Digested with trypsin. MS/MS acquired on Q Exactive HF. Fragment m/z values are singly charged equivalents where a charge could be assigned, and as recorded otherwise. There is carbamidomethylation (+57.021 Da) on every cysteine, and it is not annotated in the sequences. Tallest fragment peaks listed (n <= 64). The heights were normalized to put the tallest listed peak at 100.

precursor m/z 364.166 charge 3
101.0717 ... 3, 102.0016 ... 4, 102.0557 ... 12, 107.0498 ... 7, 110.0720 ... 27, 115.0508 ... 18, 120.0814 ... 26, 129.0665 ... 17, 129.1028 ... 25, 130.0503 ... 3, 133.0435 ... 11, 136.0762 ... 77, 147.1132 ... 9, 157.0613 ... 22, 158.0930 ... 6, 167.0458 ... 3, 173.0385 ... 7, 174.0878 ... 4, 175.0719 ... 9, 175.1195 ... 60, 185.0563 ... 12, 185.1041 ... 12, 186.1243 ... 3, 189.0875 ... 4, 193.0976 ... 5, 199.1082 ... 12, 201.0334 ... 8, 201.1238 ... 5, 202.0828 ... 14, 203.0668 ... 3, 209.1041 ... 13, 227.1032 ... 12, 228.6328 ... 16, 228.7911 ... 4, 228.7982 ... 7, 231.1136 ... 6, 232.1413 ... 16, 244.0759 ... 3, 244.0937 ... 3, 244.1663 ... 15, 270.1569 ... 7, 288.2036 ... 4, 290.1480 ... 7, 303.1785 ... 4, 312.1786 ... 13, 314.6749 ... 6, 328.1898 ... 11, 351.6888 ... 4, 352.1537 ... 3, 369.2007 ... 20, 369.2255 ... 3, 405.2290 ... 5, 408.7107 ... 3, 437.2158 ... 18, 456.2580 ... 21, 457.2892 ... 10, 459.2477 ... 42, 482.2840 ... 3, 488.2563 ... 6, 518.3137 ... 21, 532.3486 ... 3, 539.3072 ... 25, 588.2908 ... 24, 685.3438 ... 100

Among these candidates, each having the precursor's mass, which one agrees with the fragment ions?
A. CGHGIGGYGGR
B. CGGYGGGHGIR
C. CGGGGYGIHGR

C
b and y ions matched in the spectrum: 3 for A, 7 for B and 9 for C.

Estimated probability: 99%
Marked peaks:
175.12 → y1
232.14 → y2
369.20 → y3
185.10 → y3(2+)
482.28 → y4
539.31 → y5
270.16 → y5(2+)
351.69 → y6(2+)
408.71 → y8(2+)
158.09 → y1-NH3
685.34 → y6-NH3
133.04 → a1
115.05 → int GG
110.07 → imm. H
136.08 → imm. Y